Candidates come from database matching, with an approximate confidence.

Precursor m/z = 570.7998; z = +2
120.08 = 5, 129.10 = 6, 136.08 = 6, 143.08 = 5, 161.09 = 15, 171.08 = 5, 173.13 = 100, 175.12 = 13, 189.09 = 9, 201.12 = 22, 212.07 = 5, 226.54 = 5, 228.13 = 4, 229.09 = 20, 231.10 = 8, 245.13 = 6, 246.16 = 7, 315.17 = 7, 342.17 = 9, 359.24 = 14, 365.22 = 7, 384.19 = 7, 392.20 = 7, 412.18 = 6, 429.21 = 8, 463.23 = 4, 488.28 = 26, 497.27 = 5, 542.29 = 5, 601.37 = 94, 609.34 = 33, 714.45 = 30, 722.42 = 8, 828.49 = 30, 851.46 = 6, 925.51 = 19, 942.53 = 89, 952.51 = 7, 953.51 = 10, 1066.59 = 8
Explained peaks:
120.08 imm F
129.10 y1-H2O
161.09 a2
171.08 b2-H2O
189.09 b2
201.12 y2-NH3
365.22 y3
609.34 y5
722.42 y6
851.46 y7
952.51 y8
Candidate sequences:
  TSTEIPFFAK (confidence 99%)
Mods: none
Calculated monoisotopic mass: 1139.5863 Da
Mass error: -1.1 ppm
Backbone bonds with an ion: 5 of 9
Source protein: NADH:ubiquinone oxidoreductase, NADH-binding (51 kD) subunit (Ferpe_1118, H9UCH6)
Protein positions: 107-116
Stretches of unproven order: T1-S2, P6-F7, F8-K10

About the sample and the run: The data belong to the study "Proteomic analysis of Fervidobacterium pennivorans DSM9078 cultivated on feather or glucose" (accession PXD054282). Organism: Fervidobacterium pennivorans DSM 9078. Sample conditions: strain: DSM 9078; genome: CP003260. Protease used: trypsin. For these measurements the instrument was Orbitrap Exploris 480.